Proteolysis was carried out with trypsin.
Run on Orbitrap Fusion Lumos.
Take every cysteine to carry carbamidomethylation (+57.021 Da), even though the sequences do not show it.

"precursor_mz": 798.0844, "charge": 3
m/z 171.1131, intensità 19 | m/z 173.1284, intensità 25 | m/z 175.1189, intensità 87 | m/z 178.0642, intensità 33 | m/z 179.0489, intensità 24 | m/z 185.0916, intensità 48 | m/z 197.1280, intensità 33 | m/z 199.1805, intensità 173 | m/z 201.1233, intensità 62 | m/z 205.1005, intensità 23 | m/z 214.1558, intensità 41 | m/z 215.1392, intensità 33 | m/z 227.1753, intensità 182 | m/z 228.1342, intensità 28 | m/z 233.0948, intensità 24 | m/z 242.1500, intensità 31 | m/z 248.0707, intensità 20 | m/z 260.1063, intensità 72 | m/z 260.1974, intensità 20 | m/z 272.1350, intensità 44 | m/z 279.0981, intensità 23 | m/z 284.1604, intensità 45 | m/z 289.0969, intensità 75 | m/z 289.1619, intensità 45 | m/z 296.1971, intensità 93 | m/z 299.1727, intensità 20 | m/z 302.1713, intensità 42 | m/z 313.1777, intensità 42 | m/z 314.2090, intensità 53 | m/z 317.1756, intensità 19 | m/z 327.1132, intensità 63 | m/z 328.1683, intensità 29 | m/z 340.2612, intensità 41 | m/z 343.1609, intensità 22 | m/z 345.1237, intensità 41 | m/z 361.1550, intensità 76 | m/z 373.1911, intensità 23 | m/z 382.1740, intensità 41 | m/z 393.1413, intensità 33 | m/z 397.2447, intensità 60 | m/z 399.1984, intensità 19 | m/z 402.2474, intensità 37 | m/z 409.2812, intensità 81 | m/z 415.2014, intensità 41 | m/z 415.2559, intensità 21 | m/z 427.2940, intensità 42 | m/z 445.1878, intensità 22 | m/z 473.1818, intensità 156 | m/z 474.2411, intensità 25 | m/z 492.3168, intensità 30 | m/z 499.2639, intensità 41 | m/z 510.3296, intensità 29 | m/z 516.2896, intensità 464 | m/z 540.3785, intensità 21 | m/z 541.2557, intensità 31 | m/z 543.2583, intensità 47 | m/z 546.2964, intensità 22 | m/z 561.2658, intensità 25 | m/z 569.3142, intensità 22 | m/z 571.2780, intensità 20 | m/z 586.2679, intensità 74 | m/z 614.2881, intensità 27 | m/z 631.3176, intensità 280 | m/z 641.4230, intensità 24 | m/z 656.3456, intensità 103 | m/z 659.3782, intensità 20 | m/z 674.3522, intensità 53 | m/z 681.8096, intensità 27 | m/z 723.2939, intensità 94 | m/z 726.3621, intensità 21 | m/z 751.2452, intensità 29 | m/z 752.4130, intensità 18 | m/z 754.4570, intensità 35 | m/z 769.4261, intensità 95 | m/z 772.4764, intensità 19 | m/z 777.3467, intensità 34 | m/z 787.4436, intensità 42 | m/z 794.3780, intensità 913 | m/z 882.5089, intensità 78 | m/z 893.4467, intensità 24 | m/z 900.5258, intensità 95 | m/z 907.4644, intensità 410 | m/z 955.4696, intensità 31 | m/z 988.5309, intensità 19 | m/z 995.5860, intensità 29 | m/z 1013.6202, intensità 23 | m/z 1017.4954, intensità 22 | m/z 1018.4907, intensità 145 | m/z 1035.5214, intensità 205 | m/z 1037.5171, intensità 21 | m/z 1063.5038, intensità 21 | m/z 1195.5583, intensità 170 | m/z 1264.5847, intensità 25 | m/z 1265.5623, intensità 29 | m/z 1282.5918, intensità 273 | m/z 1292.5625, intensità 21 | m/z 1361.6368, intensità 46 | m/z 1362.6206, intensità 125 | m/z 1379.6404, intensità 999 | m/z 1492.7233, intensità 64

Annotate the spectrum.
175.1189 is y1 | 289.1619 is y2 | 402.2474 is y3 | 516.2896 is y4 | 631.3176 is y5 | 794.3780 is y6 | 907.4644 is y7 | 1035.5214 is y8 | 1195.5583 is y9 | 1282.5918 is y10 | 1379.6404 is y11 | 1492.7233 is y12 | 227.1753 is b2 | 340.2612 is b3 | 427.2940 is b4 | 540.3785 is b5 | 641.4230 is b6 | 772.4764 is b7 | 900.5258 is b8 | 1013.6202 is b9 | 272.1350 is y2-NH3 | 499.2639 is y4-NH3 | 614.2881 is y5-NH3 | 777.3467 is y6-NH3 | 1018.4907 is y8-NH3 | 1264.5847 is y10-H2O | 1265.5623 is y10-NH3 | 1361.6368 is y11-H2O | 1362.6206 is y11-NH3 | 681.8096 is y11-NH3++ | 409.2812 is b4-H2O | 754.4570 is b7-H2O | 882.5089 is b8-H2O | 995.5860 is b9-H2O | 199.1805 is a2 | 173.1284 is int LS-CO | 185.0916 is int PS | 197.1280 is int LT-H2O | 201.1233 is int LS | 205.1005 is int TM-CO | 214.1558 is int QI-CO | 215.1392 is int LT | 228.1342 is int NI | 233.0948 is int TM | 242.1500 is int QI | 248.0707 is int SC | 260.1063 is int MQ | 279.0981 is int YD | 284.1604 is int SLT-H2O | 289.0969 is int CQ | 296.1971 is int LLS-H2O | 302.1713 is int SLT | 314.2090 is int LLS | 327.1132 is int PSC-H2O | 343.1609 is int DNI | 345.1237 is int PSC | 361.1550 is int TMQ | 373.1911 is int MQI | 393.1413 is int YDN | 415.2559 is int LSLT | 473.1818 is int PSCQ | 474.2411 is int LTMQ | 586.2679 is int PSCQI

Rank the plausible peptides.
LLLSLTMQIPSCQIYDNINR (prob. 0.99)

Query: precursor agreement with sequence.
The m/z calculates to 798.0836, so the error is +1.0 ppm.

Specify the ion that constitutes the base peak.
The identity of the m/z 1379.6404 peak is y11: the last 11 residues (PSCQIYDNINR), charge 1+.